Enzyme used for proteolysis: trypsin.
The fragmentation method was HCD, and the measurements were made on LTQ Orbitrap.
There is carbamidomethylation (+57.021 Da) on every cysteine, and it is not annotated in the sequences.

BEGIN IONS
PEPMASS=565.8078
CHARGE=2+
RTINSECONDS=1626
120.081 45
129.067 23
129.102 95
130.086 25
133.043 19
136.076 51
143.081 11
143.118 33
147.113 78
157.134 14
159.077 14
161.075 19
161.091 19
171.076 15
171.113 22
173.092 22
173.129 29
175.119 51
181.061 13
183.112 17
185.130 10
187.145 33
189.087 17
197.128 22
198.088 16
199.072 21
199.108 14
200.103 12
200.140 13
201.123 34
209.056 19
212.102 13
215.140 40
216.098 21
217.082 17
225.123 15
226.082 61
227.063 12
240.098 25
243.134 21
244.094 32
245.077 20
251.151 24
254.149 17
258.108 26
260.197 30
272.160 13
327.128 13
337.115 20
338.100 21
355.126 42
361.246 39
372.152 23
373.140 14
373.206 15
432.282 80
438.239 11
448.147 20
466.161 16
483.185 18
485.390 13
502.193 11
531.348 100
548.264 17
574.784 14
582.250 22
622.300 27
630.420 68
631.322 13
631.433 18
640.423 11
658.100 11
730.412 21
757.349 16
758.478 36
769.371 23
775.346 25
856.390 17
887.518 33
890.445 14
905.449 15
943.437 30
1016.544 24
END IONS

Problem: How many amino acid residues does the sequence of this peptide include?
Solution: Number of residues: 10.

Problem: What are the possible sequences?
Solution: ENEQVVATLK, confident

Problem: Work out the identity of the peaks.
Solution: 129.102 y1-H2O; 130.086 y1-NH3; 147.113 y1; 216.098 a2; 226.082 b2-H2O; 227.063 b2-NH3; 244.094 b2; 254.149 internal VAT-H2O; 260.197 y2; 272.160 internal VAT; 355.126 b3-H2O; 361.246 y3; 372.152 internal NEQ; 373.140 b3; 432.282 y4; 483.185 b4-H2O; 531.348 y5; 582.250 b5-H2O; 630.420 y6; 758.478 y7; 887.518 y8

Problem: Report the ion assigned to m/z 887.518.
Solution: m/z 887.518 is assigned as y8, that is, the last 8 residues (EQVVATLK), charge 1+.